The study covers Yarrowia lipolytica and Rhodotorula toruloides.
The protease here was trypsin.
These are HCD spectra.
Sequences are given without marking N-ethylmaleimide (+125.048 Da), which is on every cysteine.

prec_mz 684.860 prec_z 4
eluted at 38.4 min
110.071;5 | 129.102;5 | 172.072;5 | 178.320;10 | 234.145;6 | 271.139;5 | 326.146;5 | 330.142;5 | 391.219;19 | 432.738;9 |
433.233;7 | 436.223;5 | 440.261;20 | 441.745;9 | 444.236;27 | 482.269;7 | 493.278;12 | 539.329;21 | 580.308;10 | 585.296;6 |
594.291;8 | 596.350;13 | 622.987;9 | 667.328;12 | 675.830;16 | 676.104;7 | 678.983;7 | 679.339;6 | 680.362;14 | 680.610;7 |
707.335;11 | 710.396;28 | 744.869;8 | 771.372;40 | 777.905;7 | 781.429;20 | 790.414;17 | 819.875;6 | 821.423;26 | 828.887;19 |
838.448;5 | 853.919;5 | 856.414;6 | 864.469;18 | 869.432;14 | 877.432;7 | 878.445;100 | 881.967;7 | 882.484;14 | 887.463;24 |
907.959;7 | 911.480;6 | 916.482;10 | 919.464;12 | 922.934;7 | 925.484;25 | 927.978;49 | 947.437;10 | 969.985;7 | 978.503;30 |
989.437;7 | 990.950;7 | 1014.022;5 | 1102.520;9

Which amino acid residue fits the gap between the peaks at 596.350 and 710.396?
The spacing comes out at 114.046. That corresponds to asparagine (N), residue mass 114.043.

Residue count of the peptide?
27 residues.

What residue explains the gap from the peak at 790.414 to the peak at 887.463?
Peak-to-peak difference 97.049; matches proline (P), residue mass 97.053.

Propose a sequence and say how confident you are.
  RSPVVGNATVNSQRPQASPPVSAAMSK (99%)

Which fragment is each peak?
{"234.145": "y2", "436.223": "y4", "594.291": "y6", "790.414": "y8", "887.463": "y9", "444.236": "y9++", "777.905": "y15++", "821.423": "y16++", "878.445": "y17++", "927.978": "y18++", "978.503": "y19++", "1014.022": "y20++", "440.261": "b4", "539.329": "b5", "596.350": "b6", "710.396": "b7", "781.429": "b8", "391.219": "b8++", "882.484": "b9", "441.745": "b9++", "881.967": "b17++", "925.484": "b18++", "129.102": "y1-H2O", "869.432": "y17-H2O++", "919.464": "y18-NH3++", "969.985": "y19-NH3++", "864.469": "b9-H2O", "432.738": "b9-H2O++", "433.233": "b9-NH3++", "482.269": "b10-H2O++", "916.482": "b18-H2O++", "680.362": "precursor-H2O++++", "680.610": "precursor-NH3++++", "172.072": "int(GN)", "271.139": "int(VGN)", "330.142": "int(NSQ)"}

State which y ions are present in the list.
y2, y4, y6, y8, y9, y15, y16, y17, y18, y19 and y20.

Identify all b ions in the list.
b4, b5, b6, b7, b8, b9, b17 and b18.